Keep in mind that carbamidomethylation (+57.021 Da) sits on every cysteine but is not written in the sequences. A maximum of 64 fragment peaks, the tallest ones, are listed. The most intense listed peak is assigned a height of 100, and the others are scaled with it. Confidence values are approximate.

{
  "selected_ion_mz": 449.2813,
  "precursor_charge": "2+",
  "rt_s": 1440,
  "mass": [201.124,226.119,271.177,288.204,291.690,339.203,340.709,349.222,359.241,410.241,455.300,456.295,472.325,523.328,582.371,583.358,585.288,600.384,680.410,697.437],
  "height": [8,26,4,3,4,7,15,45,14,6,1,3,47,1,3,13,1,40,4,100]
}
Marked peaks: 288.204 -> y2 +LR, 359.241 -> y3 +A, 472.325 -> y4 +I, 600.384 -> y5 +Q, 697.437 -> y6 +P, 349.222 -> y6++, 201.124 -> b2 +TV, 271.177 -> y2-NH3, 455.300 -> y4-NH3, 583.358 -> y5-NH3, 680.410 -> y6-NH3, 340.709 -> y6-NH3++, 226.119 -> internal-PQ, 339.203 -> internal-PQI, 410.241 -> internal-PQIA, 523.328 -> internal-PQIAL
Best hit: TVPQIALR, 99%
Modified residues: none; Elemental formula: C40H72N12O11; Calculated monoisotopic mass: 896.5444 Da; Mass error: +4.1 ppm; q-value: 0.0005; Source protein: Aldo-keto reductase AKR2E4-like (LOC113514035, A0ABM3N0R4); Location: 265-272; Order not fixed by the main ion series: T1-V2, L7-R8

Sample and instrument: Taxon: Galleria mellonella. Sample details: material: saliva; time: larva; medium: beeswax. The sample was digested using trypsin. Data were collected on Q Exactive HF.